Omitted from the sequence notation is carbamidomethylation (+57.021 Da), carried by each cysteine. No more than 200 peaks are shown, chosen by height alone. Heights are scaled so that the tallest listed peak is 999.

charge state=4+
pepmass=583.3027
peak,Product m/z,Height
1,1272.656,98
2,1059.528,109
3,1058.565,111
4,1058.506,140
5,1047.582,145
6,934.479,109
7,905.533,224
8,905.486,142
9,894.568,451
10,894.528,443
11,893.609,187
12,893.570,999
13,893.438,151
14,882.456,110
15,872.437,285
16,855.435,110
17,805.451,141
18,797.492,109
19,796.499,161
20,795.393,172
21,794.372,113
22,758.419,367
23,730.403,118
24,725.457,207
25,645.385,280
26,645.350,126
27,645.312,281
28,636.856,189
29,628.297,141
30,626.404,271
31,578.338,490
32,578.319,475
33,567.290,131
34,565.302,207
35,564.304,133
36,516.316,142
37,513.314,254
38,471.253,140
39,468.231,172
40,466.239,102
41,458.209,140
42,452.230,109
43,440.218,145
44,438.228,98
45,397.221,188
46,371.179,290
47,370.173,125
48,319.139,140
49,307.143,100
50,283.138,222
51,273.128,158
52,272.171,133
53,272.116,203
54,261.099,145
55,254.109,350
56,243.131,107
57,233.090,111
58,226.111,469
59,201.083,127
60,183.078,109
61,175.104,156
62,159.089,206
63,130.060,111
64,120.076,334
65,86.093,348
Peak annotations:
mz,ion
578.338,y5
805.451,y7
934.479,y8
1047.582,y9
636.856,y11^2
471.253,b4
645.312,b6
758.419,b7
872.437,b8
1058.506,b9
628.297,b6-NH3
855.435,b8-NH3
730.403,a7
319.139,int GNF
86.093,L/I immonium
159.089,W immonium
Leading candidate: KVNESSLNWPQLENIGNFIK, 90%
Mods: none
Calculated mass: 2329.2066 Da
Species: Homo sapiens
Measured neutral mass: 2329.182 Da
Residues whose order the peaks leave open: K1-E4, P10-Q11, N14-I15, G16-K20

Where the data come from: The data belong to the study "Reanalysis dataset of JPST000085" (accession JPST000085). Sampled organism(s): Homo sapiens. iPSC (585A1) protein digest analysed without prefractionation on a 2-m monolithic silica C18 capillary column, TripleTOF 5600; searched with ProteinPilot, X!Tandem and Comet against UniProt/Swiss-Prot human, 1% FDR. Proteolysis was carried out with trypsin. Mass spectrometer used: TripleTOF 5600.